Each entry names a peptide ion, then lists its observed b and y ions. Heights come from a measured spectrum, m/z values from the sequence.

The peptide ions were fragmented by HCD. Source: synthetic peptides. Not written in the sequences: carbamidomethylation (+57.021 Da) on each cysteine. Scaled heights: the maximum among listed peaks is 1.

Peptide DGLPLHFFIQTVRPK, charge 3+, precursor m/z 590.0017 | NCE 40
147.1128,0.29 <y1>
173.0557,0.27 <b2>
244.1656,0.23 <y2>
250.1712,0.02 <y4^2>
286.1397,0.24 <b3>
300.6950,0.04 <y5^2>
364.7243,0.04 <y6^2>
383.1925,0.04 <b4>
400.2667,0.25 <y3>
421.2664,0.03 <y7^2>
496.2766,0.12 <b5>
499.3351,0.36 <y4>
568.3348,0.04 <y9^2>
600.3828,0.99 <y5>
633.3355,0.14 <b6>
636.8642,0.53 <y10^2>
693.4062,0.11 <y11^2>
728.4413,1.00 <y6>
741.9326,0.18 <y12^2>
780.4039,0.24 <b7>
841.5254,0.47 <y7>
927.4723,0.19 <b8>
988.5938,0.73 <y8>
1040.5564,0.03 <b9>
1135.6622,0.67 <y9>
1272.7212,0.08 <y10>

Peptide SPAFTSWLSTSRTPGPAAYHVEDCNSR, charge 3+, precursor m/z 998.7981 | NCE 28
175.1190,0.33 <y1>
185.0921,0.55 <b2>
256.1292,0.87 <b3>
403.1976,0.41 <b4>
536.2245,0.61 <y4>
591.2773,0.20 <b6>
760.3806,0.26 <b14^2>
780.2941,0.22 <y6>
879.3625,0.36 <y7>
977.4727,0.33 <b9>
1016.4214,0.25 <y8>
1052.9769,0.72 <y19^2>
1109.5189,1.00 <y20^2>
1202.5586,0.46 <y21^2>
1246.0746,0.45 <y22^2>
1296.5984,0.44 <y23^2>

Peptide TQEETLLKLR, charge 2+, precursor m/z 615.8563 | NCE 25
175.1190,0.12 <y1>
230.1135,0.68 <b2>
288.2030,0.12 <y2>
359.1561,0.18 <b3>
416.2980,0.18 <y3>
436.7818,0.02 <y7^2>
472.2584,0.01 <b8^2>
488.1987,0.09 <b4>
501.3031,0.22 <y8^2>
529.3820,0.18 <y4>
565.3324,0.17 <y9^2>
589.2464,0.04 <b5>
642.4661,0.15 <y5>
702.3304,0.05 <b6>
743.5138,0.27 <y6>
815.4146,0.03 <b7>
872.5564,0.32 <y7>
943.5095,0.01 <b8>
1001.5990,1.00 <y8>
1056.5935,0.08 <b9>

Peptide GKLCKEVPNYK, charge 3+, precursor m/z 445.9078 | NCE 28
147.1128,0.12 <y1>
186.1237,0.18 <b2>
261.1396,0.20 <y4^2>
294.1703,0.01 <b5^2>
299.2078,0.06 <b3>
310.1761,0.13 <y2>
310.6738,0.01 <y5^2>
358.6916,0.11 <b6^2>
408.2258,0.15 <b7^2>
424.2191,0.10 <y3>
439.2425,0.04 <y7^2>
456.7522,0.01 <b8^2>
459.2384,0.07 <b4>
513.7737,0.03 <b9^2>
519.2579,0.20 <y8^2>
521.2719,1.00 <y4>
575.7999,0.36 <y9^2>
587.3334,0.06 <b5>
620.3402,0.18 <y5>
716.3760,0.10 <b6>
749.3828,0.13 <y6>
815.4444,0.07 <b7>
877.4778,0.09 <y7>
1026.5400,0.01 <b9>
1037.5084,0.01 <y8>

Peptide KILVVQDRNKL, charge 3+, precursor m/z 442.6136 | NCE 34
132.1019,0.43 <y1>
242.1863,0.18 <b2>
260.1969,0.21 <y2>
265.6741,0.10 <y4^2>
355.2704,0.08 <b3>
387.2169,0.14 <y6^2>
436.7511,0.49 <y7^2>
454.3388,0.19 <b4>
486.2853,0.65 <y8^2>
530.3409,0.23 <y4>
533.8220,0.15 <b9^2>
542.8273,0.79 <y9^2>
597.8695,0.06 <b10^2>
599.3693,0.32 <y10^2>
645.3679,0.35 <y5>
773.4265,0.82 <y6>
872.4948,1.00 <y7>
971.5632,0.52 <y8>
1084.6473,0.09 <y9>

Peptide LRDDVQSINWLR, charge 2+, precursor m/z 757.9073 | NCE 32
175.1190,0.88 <y1>
270.1924,0.25 <b2>
288.2030,0.29 <y2>
385.2194,0.29 <b3>
407.7063,0.03 <b7^2>
464.2484,0.02 <b8^2>
474.2823,0.11 <y3>
500.2463,1.00 <b4>
521.2698,0.06 <b9^2>
588.3253,0.20 <y4>
599.3148,0.13 <b5>
614.3094,0.11 <b10^2>
727.3734,0.19 <b6>
788.4413,0.40 <y6>
814.4053,0.15 <b7>
916.4999,0.40 <y7>
927.4894,0.20 <b8>
1015.5684,0.82 <y8>
1041.5323,0.45 <b9>
1130.5953,0.27 <y9>
1227.6117,0.28 <b10>
1245.6222,0.56 <y10>
1340.6957,0.21 <b11>

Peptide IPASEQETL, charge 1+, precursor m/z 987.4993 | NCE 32
211.1441,0.27 <b2>
282.1812,0.15 <b3>
369.2133,0.22 <b4>
498.2558,0.45 <b5>
626.3144,0.65 <b6>
755.3570,0.72 <b7>
856.4047,0.46 <b8>
874.4153,1.00 <y8>

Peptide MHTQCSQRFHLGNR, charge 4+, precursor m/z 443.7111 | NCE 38
175.1190,0.85 <y1>
269.1067,0.60 <b2>
289.1619,0.09 <y2>
298.6668,0.06 <y5^2>
346.1833,1.00 <y3>
370.1544,0.08 <b3>
459.2674,0.65 <y4>
515.2213,0.07 <b8^2>
557.7969,0.27 <y9^2>
596.3263,0.18 <y5>
637.8122,0.56 <y10^2>
701.8415,0.16 <y11^2>
743.3947,0.16 <y6>
752.3653,0.16 <y12^2>

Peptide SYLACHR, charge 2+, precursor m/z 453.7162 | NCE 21
175.1190,0.09 <y1>
251.1026,0.75 <b2>
272.1265,0.04 <y4^2>
312.1779,0.08 <y2>
328.6685,0.67 <y5^2>
364.1867,0.25 <b3>
410.2001,0.19 <y6^2>
435.2238,0.06 <b4>
472.2085,0.37 <y3>
543.2456,1.00 <y4>
595.2545,0.02 <b5>
656.3297,0.93 <y5>
732.3134,0.04 <b6>

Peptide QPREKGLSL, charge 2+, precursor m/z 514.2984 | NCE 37
132.1019,1.00 <y1>
219.1339,0.97 <y2>
348.6930,0.05 <b6^2>
405.2350,0.06 <b7^2>
448.7511,0.49 <b8^2>
450.2691,0.05 <y8^2>
511.2623,0.30 <b4>
639.3573,0.14 <b5>
696.3787,0.40 <b6>
809.4628,0.32 <b7>
899.5309,0.17 <y8>

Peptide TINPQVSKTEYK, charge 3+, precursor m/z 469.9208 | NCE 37
147.1128,0.50 <y1>
215.1390,0.42 <b2>
310.1761,0.78 <y2>
329.1819,0.07 <b3>
334.6843,0.01 <y5^2>
378.2003,0.05 <y6^2>
426.2347,0.04 <b4>
427.7346,0.02 <y7^2>
439.2187,0.18 <y3>
491.7638,0.07 <y8^2>
540.2902,1.00 <y9^2>
597.3117,0.07 <y10^2>
668.3614,0.14 <y5>
755.3934,0.71 <y6>
854.4618,0.73 <y7>
982.5204,0.19 <y8>
1079.5731,0.09 <y9>

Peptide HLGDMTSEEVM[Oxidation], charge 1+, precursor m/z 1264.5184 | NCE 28
251.1503,0.13 <b2>
423.1987,0.21 <b4>
554.2391,0.14 <b5>
655.2868,0.19 <b6>
742.3188,0.13 <b7>
871.3615,0.36 <b8>
1000.4041,0.88 <b9>
1014.3754,0.11 <y9>
1099.4724,1.00 <b10>